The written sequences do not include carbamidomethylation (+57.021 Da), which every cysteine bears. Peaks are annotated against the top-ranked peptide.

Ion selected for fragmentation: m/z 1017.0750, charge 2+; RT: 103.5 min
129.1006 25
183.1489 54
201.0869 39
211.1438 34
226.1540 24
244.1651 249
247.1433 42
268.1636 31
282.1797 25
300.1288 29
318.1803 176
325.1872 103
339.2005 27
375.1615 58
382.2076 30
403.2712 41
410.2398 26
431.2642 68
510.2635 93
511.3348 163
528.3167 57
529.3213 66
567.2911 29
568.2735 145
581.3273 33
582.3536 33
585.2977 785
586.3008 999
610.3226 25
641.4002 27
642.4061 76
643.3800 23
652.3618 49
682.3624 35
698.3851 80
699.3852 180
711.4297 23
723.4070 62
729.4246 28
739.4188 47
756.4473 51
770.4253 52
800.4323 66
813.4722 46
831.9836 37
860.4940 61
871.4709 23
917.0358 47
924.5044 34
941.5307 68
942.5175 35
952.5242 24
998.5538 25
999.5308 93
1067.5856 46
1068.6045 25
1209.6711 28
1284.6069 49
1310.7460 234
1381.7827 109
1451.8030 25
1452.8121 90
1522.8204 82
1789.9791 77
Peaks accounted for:
244.17 y2 +PK
582.35 y6
729.42 y7 +F
1310.75 y12
1381.78 y13 +A
1452.81 y14 +A
831.98 y16(2+) +PI
860.49 y17(2+) +G
917.04 y18(2+) +I
201.09 b2 +AE
581.33 b6
652.36 b7 +A
723.41 b8 +A
1451.80 b14
1522.82 b15 +A
1789.98 b18 +PGL
129.10 y1-H2O
226.15 y2-H2O
268.16 int. IGP
282.18 int. PIA
339.20 int. GPIA
Candidates:
- AEIGPIAAPDKIQFAPGLPK, 0.99
Mods: none; Calculated monoisotopic mass: 2032.1357 Da; Error: -0.1 ppm; Matched intensity: 25%; Cleavages seen: 10 of 19; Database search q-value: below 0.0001

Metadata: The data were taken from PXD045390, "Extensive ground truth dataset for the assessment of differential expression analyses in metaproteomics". enzyme=trypsin. Instrument: Orbitrap Exploris 480, HCD.